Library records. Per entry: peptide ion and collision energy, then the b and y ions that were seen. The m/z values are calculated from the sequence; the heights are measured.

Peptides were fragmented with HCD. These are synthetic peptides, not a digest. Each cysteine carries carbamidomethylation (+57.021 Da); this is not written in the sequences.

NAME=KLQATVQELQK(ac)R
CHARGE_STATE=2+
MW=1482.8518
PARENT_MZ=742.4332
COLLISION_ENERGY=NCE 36
1114.621  100 <y9+>
1043.584  74 <y8+>
1242.680  65 <y10+>
843.468  64 <y6+>
942.537  45 <y7+>
1355.764  39 <y11+>
175.119  28 <y1+>
586.367  26 <y4+>
715.410  24 <y5+>
242.186  13 <b2+>
370.245  12 <b3+>
345.224  9 <y2+>
473.283  9 <y3+>
441.282  3 <b4+>

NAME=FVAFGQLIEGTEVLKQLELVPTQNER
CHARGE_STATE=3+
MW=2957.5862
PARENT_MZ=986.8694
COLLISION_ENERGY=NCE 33
744.363  100 <y6+>
247.144  49 <b2+>
318.181  33 <b3+>
843.432  18 <y7+>
1085.559  18 <y9+>
956.516  16 <y8+>
1198.643  14 <y10+>
1326.701  13 <y11+>
175.119  8 <y1+>
1454.796  8 <y12+>
1098.597  5 <y19++>
1567.880  5 <y13+>
372.685  4 <y6++>
647.311  4 <y5+>
763.414  4 <b7+>
1247.679  4 <y22++>
304.162  3 <y2+>
418.204  3 <y3+>
546.263  3 <y4+>
650.330  3 <b6+>
727.902  3 <y12++>
977.534  3 <y17++>
1042.055  3 <y18++>
1155.139  3 <y20++>
465.250  2 <b4+>
1321.213  2 <y23++>
1356.732  2 <y24++>
1666.949  2 <y14+>
876.498  1 <b8+>
1954.060  1 <y17+>

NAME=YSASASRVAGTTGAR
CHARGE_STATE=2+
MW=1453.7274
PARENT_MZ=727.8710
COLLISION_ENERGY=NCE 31
175.119  100 <y1+>
732.400  71 <y8+>
633.331  63 <y7+>
1280.623  51 <b14+>
562.294  48 <y6+>
251.103  31 <b2+>
723.342  28 <b7+>
893.448  20 <b9+>
1051.517  19 <b11+>
602.823  16 <y13++>
1152.564  15 <b12+>
404.225  13 <y4+>
303.178  12 <y3+>
646.339  12 <y14++>
822.410  12 <b8+>
1209.586  12 <b13+>
322.140  11 <b3+>
488.270  10 <y10++>
505.273  8 <y5+>
523.789  8 <y11++>
950.469  7 <b10+>

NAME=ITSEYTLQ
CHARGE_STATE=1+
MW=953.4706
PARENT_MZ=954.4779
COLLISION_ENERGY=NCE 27
695.325  100 <b6+>
594.277  79 <b5+>
147.076  74 <y1+>
260.160  72 <y2+>
431.214  70 <b4+>
524.271  64 <y4+>
808.409  45 <b7+>
215.139  43 <b2+>
361.208  36 <y3+>
653.314  9 <y5+>
740.346  9 <y6+>
302.171  6 <b3+>
841.394  4 <y7+>